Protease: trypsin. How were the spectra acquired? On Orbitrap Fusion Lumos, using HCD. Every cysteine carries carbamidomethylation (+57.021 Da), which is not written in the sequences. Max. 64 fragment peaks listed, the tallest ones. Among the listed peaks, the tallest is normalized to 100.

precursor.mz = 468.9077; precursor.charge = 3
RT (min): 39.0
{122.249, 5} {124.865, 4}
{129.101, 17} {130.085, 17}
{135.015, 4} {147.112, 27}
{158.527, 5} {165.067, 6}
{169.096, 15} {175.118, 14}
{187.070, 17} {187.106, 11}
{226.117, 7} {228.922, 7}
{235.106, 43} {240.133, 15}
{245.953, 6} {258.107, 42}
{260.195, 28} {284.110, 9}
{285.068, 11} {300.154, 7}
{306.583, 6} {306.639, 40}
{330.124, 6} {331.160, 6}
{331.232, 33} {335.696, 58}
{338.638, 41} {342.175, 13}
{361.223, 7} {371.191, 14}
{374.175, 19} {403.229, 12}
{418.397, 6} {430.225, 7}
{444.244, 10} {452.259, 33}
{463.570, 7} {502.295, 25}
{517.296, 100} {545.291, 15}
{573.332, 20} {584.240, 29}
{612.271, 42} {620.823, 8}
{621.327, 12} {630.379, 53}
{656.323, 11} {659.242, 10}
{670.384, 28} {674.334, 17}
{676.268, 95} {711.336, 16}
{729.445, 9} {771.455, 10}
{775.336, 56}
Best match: M(ox)QREDVLGEALK (99%)
Elemental formula: C58H101N17O21S; Calculated monoisotopic mass: 1403.7079 Da; Matched intensity: 54%; Backbone bonds with an ion: 6 of 11; Precursor neutral mass: 1403.701 Da; Order not fixed by the main ion series: M1-D5, G8-E9
Peak annotations: y1-18 at 129.101, y1-17 at 130.085, y1 at 147.112, internal GE at 187.070, internal GEA at 258.107, y2 at 260.195, internal LGE at 300.154, b5-17(2+) at 330.124, y3 at 331.232, b5(2+) at 338.638, internal LGEA at 371.191, y5 at 517.296, b5-64 at 612.271, y11-17(2+) at 620.823, y6 at 630.379, b5-17 at 659.242, b5 at 676.268, b6-64 at 711.336, y7 at 729.445, b6 at 775.336